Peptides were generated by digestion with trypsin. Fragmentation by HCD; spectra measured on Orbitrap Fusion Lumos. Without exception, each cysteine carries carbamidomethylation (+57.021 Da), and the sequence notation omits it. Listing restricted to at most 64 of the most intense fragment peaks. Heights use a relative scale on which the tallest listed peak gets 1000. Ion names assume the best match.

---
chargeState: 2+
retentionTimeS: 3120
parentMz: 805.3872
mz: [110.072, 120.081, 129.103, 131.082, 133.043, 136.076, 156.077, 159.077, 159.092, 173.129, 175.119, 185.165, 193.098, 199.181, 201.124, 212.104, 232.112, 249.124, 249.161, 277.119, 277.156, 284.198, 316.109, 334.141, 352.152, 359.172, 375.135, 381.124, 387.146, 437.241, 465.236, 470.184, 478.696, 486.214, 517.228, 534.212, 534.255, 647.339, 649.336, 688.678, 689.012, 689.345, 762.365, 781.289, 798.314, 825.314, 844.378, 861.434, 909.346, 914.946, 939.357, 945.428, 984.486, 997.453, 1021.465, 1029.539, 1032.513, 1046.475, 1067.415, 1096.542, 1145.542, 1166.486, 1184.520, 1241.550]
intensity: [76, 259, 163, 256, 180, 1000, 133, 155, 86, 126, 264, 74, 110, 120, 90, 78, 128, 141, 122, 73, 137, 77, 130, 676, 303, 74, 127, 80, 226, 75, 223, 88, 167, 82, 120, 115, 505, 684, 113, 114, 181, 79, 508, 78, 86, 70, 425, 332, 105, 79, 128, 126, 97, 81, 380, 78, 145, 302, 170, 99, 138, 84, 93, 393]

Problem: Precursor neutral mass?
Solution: 1608.760 Da, found by subtracting 1.00728 from the m/z and multiplying the difference by 2.

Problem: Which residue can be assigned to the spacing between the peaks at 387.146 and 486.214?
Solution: Measured gap 99.068 versus residue mass 99.068: a match to valine (V).

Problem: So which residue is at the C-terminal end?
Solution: H, histidine.

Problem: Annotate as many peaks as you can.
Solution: {"156.077": "y1 +H", "316.109": "y2 +C", "387.146": "y3 +A", "486.214": "y4 +V", "844.378": "y7 +PNF", "945.428": "y8 +T", "1046.475": "y9 +T", "1145.542": "y10 +V", "352.152": "b3 +STY", "465.236": "b4 +L", "334.141": "b3-18", "647.339": "b6-18", "437.241": "a4", "359.172": "int(PNF)", "110.072": "immonium H", "120.081": "immonium F", "133.043": "immonium C(cam)", "136.076": "immonium Y"}

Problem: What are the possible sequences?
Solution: STYLVTTPNFVACH, almost certain

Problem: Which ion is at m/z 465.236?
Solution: At m/z 465.236 the ion is b4, which denotes the first 4 residues (STYL), charge 1+.

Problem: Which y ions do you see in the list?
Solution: y1, y2, y3, y4, y7, y8, y9 and y10.

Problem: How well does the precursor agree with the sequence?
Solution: Compared with the calculated m/z (805.3876), the error amounts to -0.5 ppm.

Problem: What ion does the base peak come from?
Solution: m/z 136.076 is due to immonium Y, that is, the immonium ion of tyrosine.